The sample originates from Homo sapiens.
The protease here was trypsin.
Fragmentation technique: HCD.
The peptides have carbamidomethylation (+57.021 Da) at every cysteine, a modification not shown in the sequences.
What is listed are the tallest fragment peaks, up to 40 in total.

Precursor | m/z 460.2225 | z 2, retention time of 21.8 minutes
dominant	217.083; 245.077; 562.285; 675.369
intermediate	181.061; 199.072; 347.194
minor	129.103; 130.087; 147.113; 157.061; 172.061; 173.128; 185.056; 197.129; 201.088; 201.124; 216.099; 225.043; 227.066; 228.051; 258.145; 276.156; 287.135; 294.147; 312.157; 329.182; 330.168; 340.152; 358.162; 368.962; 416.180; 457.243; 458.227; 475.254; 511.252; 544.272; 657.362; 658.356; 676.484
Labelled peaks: 147.113 y1; 276.156 y2; 347.194 y3; 475.254 y4; 562.285 y5; 675.369 y6; 245.077 b2; 358.162 b3; 129.103 y1-H2O; 130.087 y1-NH3; 258.145 y2-H2O; 329.182 y3-H2O; 457.243 y4-H2O; 458.227 y4-NH3; 544.272 y5-H2O; 657.362 y6-H2O; 227.066 b2-H2O; 340.152 b3-H2O; 217.083 a2; 330.168 a3; 173.128 int. LS-CO; 201.088 int. AE; 201.124 int. LS; 216.099 int. SQ; 287.135 int. SQA; 416.180 int. SQAE
Possible sequences:
- DELSQAEK - confident
Mods: none
Molecular formula: C37H62N10O17
Calculated monoisotopic mass: 918.4294 Da
Mass error: +1.1 ppm
Intensity explained: 86%
Taxon: Homo sapiens
Stretches of unproven order: D1-E2